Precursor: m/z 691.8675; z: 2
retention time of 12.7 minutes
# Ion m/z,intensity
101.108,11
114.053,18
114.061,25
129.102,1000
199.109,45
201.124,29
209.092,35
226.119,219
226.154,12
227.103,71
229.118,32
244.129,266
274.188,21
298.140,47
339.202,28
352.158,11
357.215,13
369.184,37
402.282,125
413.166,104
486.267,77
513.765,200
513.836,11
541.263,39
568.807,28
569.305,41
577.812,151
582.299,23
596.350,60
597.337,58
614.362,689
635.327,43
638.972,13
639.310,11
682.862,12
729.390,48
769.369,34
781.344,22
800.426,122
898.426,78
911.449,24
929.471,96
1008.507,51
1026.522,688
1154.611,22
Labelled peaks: imm. K = 101.108, y1-H2O = 129.102, PE-CO internal = 199.109, a2 = 201.124, PE-H2O internal = 209.092, KP internal = 226.154, PE internal = 227.103, b2 = 229.118, DK internal = 244.129, PEA internal = 298.140, b3-H2O = 339.202, b3 = 357.215, y3 = 402.282, PEAD internal = 413.166, y9++ = 513.765, y10-H2O++ = 568.807, y10++ = 577.812, y5-H2O = 596.350, y5-NH3 = 597.337, y5 = 614.362, y11++ = 635.327, prec-H2O++ = 682.862, y6 = 729.390, b7 = 769.369, y7 = 800.426, y8 = 929.471, y9-H2O = 1008.507, y9 = 1026.522, y10 = 1154.611
Best match: IDKPEADPDRVK - 99%
Mods: none
Chemical formula: C59H99N17O21
Explained intensity: 86%
Bonds covered: 8 of 11

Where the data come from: The enzyme used for digestion was trypsin. Fragmentation: HCD.